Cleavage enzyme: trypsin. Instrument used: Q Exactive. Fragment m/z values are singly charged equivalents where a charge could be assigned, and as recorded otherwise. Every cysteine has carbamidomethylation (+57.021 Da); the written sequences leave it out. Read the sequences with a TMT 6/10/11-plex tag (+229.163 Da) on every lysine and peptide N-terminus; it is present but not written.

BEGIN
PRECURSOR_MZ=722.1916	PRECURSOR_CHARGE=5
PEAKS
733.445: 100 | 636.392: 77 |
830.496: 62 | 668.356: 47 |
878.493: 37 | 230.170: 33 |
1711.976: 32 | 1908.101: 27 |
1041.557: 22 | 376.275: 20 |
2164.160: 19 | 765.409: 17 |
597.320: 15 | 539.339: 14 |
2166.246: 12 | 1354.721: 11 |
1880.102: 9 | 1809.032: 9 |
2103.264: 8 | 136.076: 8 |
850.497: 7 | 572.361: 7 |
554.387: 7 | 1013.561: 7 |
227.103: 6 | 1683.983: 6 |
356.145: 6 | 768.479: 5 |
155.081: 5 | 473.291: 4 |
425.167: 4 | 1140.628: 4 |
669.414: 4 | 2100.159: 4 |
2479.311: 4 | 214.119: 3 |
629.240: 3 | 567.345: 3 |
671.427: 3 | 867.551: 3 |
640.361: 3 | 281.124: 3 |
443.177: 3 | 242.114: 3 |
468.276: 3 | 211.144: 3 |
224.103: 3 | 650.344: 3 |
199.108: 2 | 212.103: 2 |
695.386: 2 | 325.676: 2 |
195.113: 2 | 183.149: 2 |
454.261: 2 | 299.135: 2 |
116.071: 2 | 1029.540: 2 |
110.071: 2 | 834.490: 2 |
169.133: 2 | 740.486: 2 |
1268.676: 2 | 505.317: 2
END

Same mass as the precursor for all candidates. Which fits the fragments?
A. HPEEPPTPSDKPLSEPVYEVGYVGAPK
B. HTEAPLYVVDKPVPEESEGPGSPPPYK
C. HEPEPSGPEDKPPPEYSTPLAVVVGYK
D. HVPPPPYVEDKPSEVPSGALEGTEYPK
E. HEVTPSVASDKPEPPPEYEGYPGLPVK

Choice B, HTEAPLYVVDKPVPEESEGPGSPPPYK. b and y ions with a match: 1 for A, 18 for B, 2 for C, 2 for D and 1 for E.

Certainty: 0.99
Fragment ions: 110.071 = imm H, 136.076 = imm Y, 155.081 = int(GP), 183.149 = int(PL-28), 195.113 = int(PP), 199.108 = int(PE-28), 211.144 = int(PL), 212.103 = int(GPG), 224.103 = int(PGS-18), 227.103 = int(PE), 230.170 = cleaved tag, 242.114 = int(PGS), 299.135 = int(GPGS), 325.676 = b4-18(2+), 356.145 = int(PEE), 376.275 = y1, 443.177 = int(PEES), 468.276 = b2, 473.291 = int(DK), 539.339 = y2, 554.387 = int(KPV), 572.361 = int(VDK), 597.320 = b3, 629.240 = int(PEESEG), 636.392 = y3, 640.361 = a4, 650.344 = b4-18, 668.356 = b4, 669.414 = int(VDKP), 671.427 = int(VVDK), 733.445 = y4, 765.409 = b5, 830.496 = y5, 850.497 = a6, 878.493 = b6, 1013.561 = a7, 1041.557 = b7, 1140.628 = b8, 1268.676 = b19(2+), 1354.721 = b10, 1683.983 = a11, 1711.976 = b11, 1809.032 = b12, 1880.102 = a13, 1908.101 = b13, 2479.311 = b18